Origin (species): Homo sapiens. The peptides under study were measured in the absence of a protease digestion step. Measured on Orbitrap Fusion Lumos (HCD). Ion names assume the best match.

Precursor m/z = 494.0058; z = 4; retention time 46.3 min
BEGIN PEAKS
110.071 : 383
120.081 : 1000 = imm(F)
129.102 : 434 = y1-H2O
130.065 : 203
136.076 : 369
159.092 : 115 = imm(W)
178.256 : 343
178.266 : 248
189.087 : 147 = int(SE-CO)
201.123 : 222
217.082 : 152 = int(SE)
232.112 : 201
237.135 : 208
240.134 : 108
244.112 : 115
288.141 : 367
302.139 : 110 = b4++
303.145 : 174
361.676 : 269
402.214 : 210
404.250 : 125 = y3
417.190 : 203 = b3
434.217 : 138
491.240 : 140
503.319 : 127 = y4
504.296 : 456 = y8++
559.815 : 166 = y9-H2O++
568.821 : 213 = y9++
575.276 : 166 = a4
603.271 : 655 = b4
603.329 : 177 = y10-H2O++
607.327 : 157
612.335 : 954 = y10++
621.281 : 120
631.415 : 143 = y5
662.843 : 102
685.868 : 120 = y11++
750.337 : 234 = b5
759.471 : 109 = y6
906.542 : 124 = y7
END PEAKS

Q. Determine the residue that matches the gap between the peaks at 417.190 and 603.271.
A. The residue mass of tryptophan (W) is 186.079, which matches the gap of 186.081.

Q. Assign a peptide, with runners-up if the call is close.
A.
1. MREWFSETFQKVKEK (0.99)